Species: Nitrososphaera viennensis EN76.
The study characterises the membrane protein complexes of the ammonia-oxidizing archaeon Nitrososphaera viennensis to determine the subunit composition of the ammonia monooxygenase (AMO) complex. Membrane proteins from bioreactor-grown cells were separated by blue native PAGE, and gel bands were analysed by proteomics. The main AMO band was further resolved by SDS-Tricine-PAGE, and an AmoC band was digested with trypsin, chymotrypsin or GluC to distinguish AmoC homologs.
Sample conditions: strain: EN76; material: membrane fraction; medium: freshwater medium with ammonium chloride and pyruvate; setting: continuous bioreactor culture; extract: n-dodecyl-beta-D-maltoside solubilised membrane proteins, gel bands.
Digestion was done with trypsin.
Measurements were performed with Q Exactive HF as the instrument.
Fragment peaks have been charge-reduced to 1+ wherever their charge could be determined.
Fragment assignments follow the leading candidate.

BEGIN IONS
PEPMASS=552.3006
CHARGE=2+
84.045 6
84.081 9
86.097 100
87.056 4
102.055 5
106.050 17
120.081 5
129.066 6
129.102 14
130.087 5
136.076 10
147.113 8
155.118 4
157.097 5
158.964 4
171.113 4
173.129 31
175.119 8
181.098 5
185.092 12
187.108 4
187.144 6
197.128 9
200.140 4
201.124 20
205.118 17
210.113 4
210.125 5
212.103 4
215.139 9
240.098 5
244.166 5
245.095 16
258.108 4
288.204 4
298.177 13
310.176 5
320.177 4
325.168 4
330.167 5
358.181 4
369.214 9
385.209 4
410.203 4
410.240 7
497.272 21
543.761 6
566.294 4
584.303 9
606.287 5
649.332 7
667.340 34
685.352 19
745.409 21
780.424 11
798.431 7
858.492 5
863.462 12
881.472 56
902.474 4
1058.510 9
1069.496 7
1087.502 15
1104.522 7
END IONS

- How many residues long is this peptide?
  Residue count: 11.

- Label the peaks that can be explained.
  {"imm. Q-NH3": 84.045, "imm. L/I": 86.097, "y1": 106.050, "a2": 157.097, "int TV-CO": 173.129, "b2": 185.092, "y2-H2O": 187.108, "int TI-CO": 187.144, "int TI-H2O": 197.128, "int TV": 201.124, "y2": 205.118, "int TI": 215.139, "b3": 298.177, "b4": 369.214, "int PIAQ": 410.240, "b5": 497.272, "b6-H2O": 566.294, "b6": 584.303, "b7-H2O": 667.340, "b7": 685.352, "b8-H2O": 780.424, "b8": 798.431, "b9-H2O": 881.472}

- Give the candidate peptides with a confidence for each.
  SPIAQSTITVS - secure, 99%

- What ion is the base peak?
  The peak at m/z 86.097 comes from imm. L/I, that is, the immonium ion of leucine or isoleucine.

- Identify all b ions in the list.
  b2, b3, b4, b5, b6, b7 and b8.

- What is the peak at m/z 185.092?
  Ion: b2. m/z: 185.092. Corresponds to the first 2 residues (SP), charge 1+.